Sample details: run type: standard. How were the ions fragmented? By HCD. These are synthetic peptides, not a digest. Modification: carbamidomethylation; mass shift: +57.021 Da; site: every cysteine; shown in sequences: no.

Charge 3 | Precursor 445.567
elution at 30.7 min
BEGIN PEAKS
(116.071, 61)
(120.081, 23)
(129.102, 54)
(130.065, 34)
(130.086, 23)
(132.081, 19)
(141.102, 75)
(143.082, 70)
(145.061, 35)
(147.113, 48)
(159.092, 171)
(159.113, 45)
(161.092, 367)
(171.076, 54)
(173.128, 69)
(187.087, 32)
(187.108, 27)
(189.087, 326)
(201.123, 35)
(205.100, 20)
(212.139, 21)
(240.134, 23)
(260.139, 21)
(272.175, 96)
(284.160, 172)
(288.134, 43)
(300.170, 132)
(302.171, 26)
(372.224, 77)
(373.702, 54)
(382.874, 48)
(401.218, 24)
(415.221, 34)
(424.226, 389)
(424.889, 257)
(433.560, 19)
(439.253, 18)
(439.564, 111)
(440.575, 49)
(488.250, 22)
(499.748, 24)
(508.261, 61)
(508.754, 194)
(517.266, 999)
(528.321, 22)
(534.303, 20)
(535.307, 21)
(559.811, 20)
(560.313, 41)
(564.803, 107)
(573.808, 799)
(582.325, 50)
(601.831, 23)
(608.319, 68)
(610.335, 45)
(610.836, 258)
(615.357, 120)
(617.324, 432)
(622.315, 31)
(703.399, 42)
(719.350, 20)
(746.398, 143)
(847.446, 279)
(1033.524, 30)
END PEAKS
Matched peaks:
| m/z | ion |
|---|---|
| 147.11 | y1 |
| 372.22 | y4 |
| 528.32 | y5 |
| 615.36 | y6 |
| 746.40 | y7 |
| 373.70 | y7^2 |
| 847.45 | y8 |
| 424.23 | y8^2 |
| 1033.52 | y9 |
| 517.27 | y9^2 |
| 573.81 | y10^2 |
| 382.87 | y10^3 |
| 617.32 | y11^2 |
| 189.09 | b2 |
| 302.17 | b3 |
| 488.25 | b4 |
| 129.10 | y1-H2O |
| 130.09 | y1-NH3 |
| 201.12 | y2-NH3 |
| 415.22 | y8-H2O^2 |
| 508.26 | y9-H2O^2 |
| 508.75 | y9-NH3^2 |
| 564.80 | y10-H2O^2 |
| 608.32 | y11-H2O^2 |
| 171.08 | b2-H2O |
| 284.16 | b3-H2O |
| 161.09 | a2 |
| 439.56 | p-H2O^3 |
| 260.14 | int WT-CO |
| 272.18 | int LW-CO |
| 288.13 | int WT |
| 300.17 | int LW |
| 401.22 | int LWT |
| 159.09 | Imm-W |
Possible identities: {"TSLWTMSRPGAK": "firm, 99%"}
Chemical formula: C58H95N17O17S | Share of listed intensity explained: 79% | Cleavages seen: 9 of 11 | Measured neutral mass: 1333.679 Da | Order taken from the database: P9-A11